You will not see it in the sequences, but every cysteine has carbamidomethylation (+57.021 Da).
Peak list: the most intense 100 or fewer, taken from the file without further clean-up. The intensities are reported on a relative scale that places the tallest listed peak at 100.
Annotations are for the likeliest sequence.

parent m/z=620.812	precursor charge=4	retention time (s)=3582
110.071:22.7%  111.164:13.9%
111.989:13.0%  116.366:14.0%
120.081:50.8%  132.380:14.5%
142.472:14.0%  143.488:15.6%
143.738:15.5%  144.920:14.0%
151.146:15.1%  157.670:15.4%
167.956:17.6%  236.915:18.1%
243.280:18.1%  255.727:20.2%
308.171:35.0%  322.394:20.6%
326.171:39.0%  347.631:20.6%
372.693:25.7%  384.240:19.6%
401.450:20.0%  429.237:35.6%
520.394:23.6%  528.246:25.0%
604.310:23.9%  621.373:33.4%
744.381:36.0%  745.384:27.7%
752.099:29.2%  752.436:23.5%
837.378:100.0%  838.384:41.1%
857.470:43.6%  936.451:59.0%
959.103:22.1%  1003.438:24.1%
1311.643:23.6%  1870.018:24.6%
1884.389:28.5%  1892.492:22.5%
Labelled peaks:
| m/z | ion |
|---|---|
| 837.378 | y8 |
| 936.451 | y9 |
| 120.081 | imm(F) |
| 857.470 | b7 |
| 838.384 | y8 isotope |
| 326.171 | int. PLD |
| 744.381 | b6 |
| 429.237 | b7^2+ |
| 308.171 | b5^2+ |
| 745.384 | b6 isotope |
| 372.693 | b6^2+ |
| 110.071 | imm(H) |
Rank 1: HHVIQELPLDNTFVGGCDTLSK
Probability correct: 60%

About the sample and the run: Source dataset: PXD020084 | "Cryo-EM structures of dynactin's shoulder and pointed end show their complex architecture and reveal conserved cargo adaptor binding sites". The specimen is from Homo sapiens. The sample: run type: fraction series; material: purified dynactin complex from brain; treatment: BS3 crosslinking; dose: 1.5 mM BS3; time: 2 hours crosslinking at 4 °C; extract: strong cation exchange crosslink enrichment; fraction: SCX fractions 22-23. Digested with trypsin. Instrument used: Orbitrap Fusion Lumos.